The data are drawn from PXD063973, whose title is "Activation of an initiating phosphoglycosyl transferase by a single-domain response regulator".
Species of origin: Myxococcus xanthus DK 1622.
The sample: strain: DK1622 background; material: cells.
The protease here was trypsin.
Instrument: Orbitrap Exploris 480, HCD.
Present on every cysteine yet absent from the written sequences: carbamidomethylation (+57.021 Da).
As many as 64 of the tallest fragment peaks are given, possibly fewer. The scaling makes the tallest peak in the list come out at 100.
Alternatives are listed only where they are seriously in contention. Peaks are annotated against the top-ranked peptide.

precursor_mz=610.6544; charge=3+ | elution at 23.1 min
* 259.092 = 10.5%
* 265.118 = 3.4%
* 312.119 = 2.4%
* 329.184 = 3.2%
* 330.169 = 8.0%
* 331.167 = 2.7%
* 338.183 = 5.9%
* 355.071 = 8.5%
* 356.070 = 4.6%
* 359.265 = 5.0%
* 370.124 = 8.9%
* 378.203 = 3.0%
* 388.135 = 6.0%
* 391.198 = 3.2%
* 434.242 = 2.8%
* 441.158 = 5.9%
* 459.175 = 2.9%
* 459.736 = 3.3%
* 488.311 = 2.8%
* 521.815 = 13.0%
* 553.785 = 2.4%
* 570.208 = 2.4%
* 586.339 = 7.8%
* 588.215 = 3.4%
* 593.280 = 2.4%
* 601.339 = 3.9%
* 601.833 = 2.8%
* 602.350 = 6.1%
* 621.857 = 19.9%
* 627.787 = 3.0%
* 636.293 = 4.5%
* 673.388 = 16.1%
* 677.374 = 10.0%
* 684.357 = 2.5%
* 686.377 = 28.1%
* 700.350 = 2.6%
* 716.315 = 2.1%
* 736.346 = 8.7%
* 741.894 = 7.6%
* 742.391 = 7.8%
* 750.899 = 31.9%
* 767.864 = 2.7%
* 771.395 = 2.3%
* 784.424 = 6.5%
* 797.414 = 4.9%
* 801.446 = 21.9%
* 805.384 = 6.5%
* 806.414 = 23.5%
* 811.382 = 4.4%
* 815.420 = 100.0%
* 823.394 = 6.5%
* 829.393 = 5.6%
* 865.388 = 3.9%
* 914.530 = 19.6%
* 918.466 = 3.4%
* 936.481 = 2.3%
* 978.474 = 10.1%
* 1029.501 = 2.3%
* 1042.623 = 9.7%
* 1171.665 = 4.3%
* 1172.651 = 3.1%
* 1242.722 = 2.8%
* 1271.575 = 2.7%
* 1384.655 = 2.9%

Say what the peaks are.
259.092 (internal-EE); 329.184 (internal-AEK); 330.169 (b3); 359.265 (y3); 370.124 (internal-EEE-H2O); 388.135 (internal-EEE); 459.175 (internal-EEEA); 488.311 (y4); 521.815 (y9 2+); 586.339 (y10 2+); 602.350 (y5); 621.857 (y11 2+); 673.388 (y6); 677.374 (y12-H2O 2+); 686.377 (y12 2+); 736.346 (b13 2+); 741.894 (y13-H2O 2+); 742.391 (y13-NH3 2+); 750.899 (y13 2+); 784.424 (y7-NH3); 801.446 (y7); 806.414 (y14-H2O 2+); 815.420 (y14 2+); 914.530 (y8); 1029.501 (b9); 1042.623 (y9); 1171.665 (y10)

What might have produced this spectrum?
SIEEEAEKIQANELVK - confident

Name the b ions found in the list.
b3, b9 and b13.

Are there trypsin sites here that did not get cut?
1 missed, following K8.

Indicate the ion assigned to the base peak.
m/z 815.420 represents y14 2+, namely the last 14 residues (EEEAEKIQANELVK), charge 2+.

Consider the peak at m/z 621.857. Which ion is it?
m/z 621.857 represents y11 2+, namely the last 11 residues (AEKIQANELVK), charge 2+.